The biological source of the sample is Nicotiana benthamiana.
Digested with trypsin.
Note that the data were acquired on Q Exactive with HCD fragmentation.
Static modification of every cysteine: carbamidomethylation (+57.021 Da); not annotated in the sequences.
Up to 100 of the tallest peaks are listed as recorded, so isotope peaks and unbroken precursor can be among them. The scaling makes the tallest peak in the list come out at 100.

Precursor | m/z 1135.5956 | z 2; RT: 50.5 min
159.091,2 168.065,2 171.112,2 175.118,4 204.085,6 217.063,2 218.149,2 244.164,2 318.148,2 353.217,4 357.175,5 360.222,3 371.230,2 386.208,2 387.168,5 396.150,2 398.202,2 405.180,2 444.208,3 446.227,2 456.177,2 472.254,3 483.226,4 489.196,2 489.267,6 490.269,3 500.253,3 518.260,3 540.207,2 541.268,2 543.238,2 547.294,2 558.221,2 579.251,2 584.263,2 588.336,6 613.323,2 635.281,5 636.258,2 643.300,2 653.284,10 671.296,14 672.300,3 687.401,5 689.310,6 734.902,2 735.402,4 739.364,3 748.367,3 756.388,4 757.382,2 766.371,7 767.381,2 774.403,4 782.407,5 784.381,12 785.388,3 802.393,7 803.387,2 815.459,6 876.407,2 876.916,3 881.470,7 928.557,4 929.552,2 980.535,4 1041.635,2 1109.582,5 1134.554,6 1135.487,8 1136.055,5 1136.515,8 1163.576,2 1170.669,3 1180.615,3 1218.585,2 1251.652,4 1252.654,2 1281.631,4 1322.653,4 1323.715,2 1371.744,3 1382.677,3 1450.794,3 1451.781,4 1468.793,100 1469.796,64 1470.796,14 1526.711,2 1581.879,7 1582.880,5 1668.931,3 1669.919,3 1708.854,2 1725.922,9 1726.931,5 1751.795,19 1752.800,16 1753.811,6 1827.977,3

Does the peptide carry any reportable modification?
None to report.

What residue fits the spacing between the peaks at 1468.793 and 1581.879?
Subtraction gives 113.086, which matches the residue mass of leucine or isoleucine (L/I) (113.084).

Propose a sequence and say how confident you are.
IGADSTGSIPSNELLQVVEAAAK (0.99)

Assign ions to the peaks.
218.149 → y2
360.222 → y4
489.267 → y5
588.336 → y6
687.401 → y7
815.459 → y8
928.557 → y9
1041.635 → y10
1170.669 → y11
1371.744 → y13
1468.793 → y14
734.902 → y14²⁺
1581.879 → y15
1668.931 → y16
1725.922 → y17
171.112 → b2
357.175 → b4
444.208 → b5
689.310 → b8
802.393 → b9
1450.794 → y14-H2O
1451.781 → y14-NH3
584.263 → b7-H2O
671.296 → b8-H2O
784.381 → b9-H2O
490.269 → y5+i
672.300 → b8-H2O+i
785.388 → b9-H2O+i
929.552 → y9+i
1469.796 → y14+i
1470.796 → y14+2i
1582.880 → y15+i
1726.931 → y17+i

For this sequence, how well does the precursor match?
m/z (calc) = 1135.5974; error = -1.5 ppm.